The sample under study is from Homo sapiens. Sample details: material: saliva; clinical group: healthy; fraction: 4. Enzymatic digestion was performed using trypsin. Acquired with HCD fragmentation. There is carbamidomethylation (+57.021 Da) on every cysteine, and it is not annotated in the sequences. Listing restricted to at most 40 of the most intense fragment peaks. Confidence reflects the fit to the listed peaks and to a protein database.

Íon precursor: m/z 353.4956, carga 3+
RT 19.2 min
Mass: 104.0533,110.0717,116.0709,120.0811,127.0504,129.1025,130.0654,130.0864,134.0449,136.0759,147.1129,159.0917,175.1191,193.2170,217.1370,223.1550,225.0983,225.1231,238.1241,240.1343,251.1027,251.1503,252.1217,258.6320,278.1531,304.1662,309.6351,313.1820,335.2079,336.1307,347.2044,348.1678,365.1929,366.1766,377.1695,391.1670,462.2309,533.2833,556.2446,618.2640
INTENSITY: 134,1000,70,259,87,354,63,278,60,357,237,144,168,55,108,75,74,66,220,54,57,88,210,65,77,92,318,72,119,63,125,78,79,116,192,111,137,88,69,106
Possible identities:
1. HLN[Deamidated]HDYMK [99%]
Modified residues: deamidation on N3
Mass error: -0.1 ppm
Matched intensity: 59%
Backbone bonds with an ion: 6 of 7
Protein match: Protein Niban 1 (NIBAN1, Q9BZQ8)
Location: 197-204
Protein's organism: Homo sapiens
Neutral mass: 1057.465 Da
Peaks accounted for:
imm(M): 104.0533
imm(H): 110.0717
y1-H2O: 129.1025
y1-NH3: 130.0864
imm(Y): 136.0759
y1: 147.1129
a2: 223.1550
b2: 251.1503
b4 2+: 252.1217
y2: 278.1531
b5 2+: 309.6351
b3-H2O: 348.1678
b3: 366.1766
b6 2+: 391.1670
y4: 556.2446
b5: 618.2640